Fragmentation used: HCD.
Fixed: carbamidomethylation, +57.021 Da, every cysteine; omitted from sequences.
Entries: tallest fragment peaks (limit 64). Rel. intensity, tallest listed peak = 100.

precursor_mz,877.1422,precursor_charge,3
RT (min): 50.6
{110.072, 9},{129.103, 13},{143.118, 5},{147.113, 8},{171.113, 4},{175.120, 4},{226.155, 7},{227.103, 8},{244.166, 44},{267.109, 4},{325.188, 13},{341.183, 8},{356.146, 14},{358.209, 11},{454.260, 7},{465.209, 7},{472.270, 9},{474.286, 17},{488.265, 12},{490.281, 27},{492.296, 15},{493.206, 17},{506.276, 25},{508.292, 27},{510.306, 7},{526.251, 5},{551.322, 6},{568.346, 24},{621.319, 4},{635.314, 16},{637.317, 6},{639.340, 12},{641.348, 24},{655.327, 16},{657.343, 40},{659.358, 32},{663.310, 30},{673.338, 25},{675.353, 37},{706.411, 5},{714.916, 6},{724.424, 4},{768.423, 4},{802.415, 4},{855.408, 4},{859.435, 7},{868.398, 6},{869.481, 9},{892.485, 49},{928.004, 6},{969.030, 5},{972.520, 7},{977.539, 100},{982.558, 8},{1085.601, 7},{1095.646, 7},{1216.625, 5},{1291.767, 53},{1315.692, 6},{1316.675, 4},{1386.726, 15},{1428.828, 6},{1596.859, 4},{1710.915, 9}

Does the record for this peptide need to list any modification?
No, none to report.

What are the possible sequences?
YNELRVAPEEHPVLLTEAPLNPK (99%)

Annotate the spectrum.
110.072 imm H; 129.103 y1-H2O; 147.113 y1; 226.155 y2-H2O; 244.166 y2; 325.188 PLN internal; 341.183 y3-NH3; 356.146 PEE internal; 358.209 y3; 493.206 PEEH internal; 551.322 y5-NH3; 568.346 y5; 714.916 y13²⁺; 768.423 y7; 869.481 y8; 892.485 y16²⁺; 928.004 y17²⁺; 969.030 y18-NH3²⁺; 977.539 y18²⁺; 982.558 y9; 1095.646 y10; 1291.767 y12; 1428.828 y13

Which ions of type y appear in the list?
y1, y2, y3, y5, y7, y8, y9, y10, y12, y13, y16, y17 and y18.

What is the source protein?
Actin, cytoplasmic 2 (ACTG1, P63261), residues 91 to 113 (not unique: other genes encoding it, 1).

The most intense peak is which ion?
You are looking at y18²⁺ at m/z 977.539, which corresponds to the last 18 residues (VAPEEHPVLLTEAPLNPK), charge 2+.

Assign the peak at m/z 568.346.
That's y5 at m/z 568.346, in other words the last 5 residues (PLNPK), charge 1+.